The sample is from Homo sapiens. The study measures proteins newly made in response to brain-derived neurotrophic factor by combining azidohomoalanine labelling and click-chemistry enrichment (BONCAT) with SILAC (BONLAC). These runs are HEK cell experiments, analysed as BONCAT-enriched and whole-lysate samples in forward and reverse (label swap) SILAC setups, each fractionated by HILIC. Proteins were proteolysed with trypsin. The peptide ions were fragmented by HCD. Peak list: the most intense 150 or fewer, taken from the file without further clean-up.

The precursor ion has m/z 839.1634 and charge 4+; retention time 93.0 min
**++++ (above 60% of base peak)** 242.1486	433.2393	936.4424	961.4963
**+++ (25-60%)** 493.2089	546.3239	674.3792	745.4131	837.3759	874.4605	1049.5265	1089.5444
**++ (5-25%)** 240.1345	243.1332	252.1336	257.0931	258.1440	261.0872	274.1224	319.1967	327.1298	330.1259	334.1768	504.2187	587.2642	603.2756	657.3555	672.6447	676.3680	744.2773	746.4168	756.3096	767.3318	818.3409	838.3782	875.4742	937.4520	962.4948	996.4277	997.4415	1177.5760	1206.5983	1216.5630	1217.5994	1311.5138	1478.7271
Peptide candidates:
#1 MEKDVYAVLQLEAEEKEMQQSEAQINTAK: 0.99
Modified residues: none
Elemental formula: C142H233N37O52S2
Calculated monoisotopic mass: 3352.6167 Da
Explained intensity: 79%
Species: Homo sapiens
Measured neutral mass: 3352.624 Da
Fragment ions: 240.1345 EK-H2O internal, 242.1486 LQ internal, 243.1332 LE internal, 258.1440 EK internal, 261.0872 b2, 319.1967 y3, 330.1259 EAE internal, 334.1768 VYA internal, 433.2393 y4, 504.2187 b4, 546.3239 y5, 603.2756 b5, 657.3555 y6-NH3, 674.3792 y6, 745.4131 y7, 746.4168 y7 13C, 837.3759 b7, 838.3782 b7 13C, 874.4605 y8, 936.4424 b8, 937.4520 b8 13C, 961.4963 y9, 962.4948 y9 13C, 1049.5265 b9, 1089.5444 y10, 1177.5760 b10, 1217.5994 y11